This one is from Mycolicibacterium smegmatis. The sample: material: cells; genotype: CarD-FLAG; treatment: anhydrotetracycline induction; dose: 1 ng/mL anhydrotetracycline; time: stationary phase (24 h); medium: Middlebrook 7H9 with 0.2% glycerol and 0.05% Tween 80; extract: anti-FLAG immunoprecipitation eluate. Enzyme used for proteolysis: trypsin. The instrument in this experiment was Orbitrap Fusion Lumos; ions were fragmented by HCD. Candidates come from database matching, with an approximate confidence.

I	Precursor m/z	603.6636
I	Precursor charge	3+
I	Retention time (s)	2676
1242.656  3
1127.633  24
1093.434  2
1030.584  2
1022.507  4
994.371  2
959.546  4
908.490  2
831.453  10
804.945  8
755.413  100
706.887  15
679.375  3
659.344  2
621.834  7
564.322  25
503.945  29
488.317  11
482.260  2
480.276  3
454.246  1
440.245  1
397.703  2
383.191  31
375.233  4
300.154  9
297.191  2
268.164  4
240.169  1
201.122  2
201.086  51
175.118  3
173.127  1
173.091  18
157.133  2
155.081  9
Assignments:
175.118 y1+ +R
375.233 y3+ +TV
488.317 y4+ +I
831.453 y7+ +DID
959.546 y8+ +K
480.276 y8++
1030.584 y9+ +A
1127.633 y10+ +P
564.322 y10++
1242.656 y11+ +D
621.834 y11++
706.887 y13++ +GI
755.413 y14++ +P
503.945 y14+++
804.945 y15++ +V
201.086 b2+ +AE
300.154 b3+ +V
173.091 a2+
155.081 int. PG
173.127 int. TV-CO
201.122 int. TV
268.164 int. PGI
297.191 int. PAK
383.191 int. EVPG
Hits: {"AEVPGIDPAKDIDITVR": 0.99}
Modifications: none
Molecular formula: C79H133N21O27
Precursor error: +0.5 ppm
Backbone bonds with an ion: 11 of 16
Species: Mycolicibacterium smegmatis
Measured neutral mass: 1807.969 Da
Residues whose order the peaks leave open: A1-E2, G5-I6, D11-D13, T15-V16